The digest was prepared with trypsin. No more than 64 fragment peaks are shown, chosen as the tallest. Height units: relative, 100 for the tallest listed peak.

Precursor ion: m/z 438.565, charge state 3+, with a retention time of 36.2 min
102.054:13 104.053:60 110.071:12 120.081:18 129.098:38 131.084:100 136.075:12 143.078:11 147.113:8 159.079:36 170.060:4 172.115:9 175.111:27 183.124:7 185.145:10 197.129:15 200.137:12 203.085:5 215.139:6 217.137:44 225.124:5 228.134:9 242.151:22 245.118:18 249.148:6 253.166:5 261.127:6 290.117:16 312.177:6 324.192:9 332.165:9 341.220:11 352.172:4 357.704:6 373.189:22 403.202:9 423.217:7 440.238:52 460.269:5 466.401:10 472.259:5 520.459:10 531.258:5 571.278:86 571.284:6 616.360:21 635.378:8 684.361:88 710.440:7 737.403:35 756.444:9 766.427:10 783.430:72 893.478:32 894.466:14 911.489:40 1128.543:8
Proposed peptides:
1. SAMIQVLMAGHR	99%
Modified residues: none
Calculated mass: 1312.6744 Da
Intensity explained: 59%
Bond coverage: 8 of 11
Peak identities: a2 (131.084) | y6 (684.361) | y5 (571.278) | y7 (783.430) | imm(M) (104.053) | y4 (440.238) | y8 (911.489) | b2 (159.079) | int IQ (242.151) | int MIQ (373.189) | b3 (290.117) | y8-NH3 (894.466) | imm(H) (110.071) | int IQV (341.220) | int QV (228.134) | b4 (403.202) | y2 (312.177) | b5 (531.258) | int AM (203.085) | int MIQV (472.259) | y3-NH3 (352.172)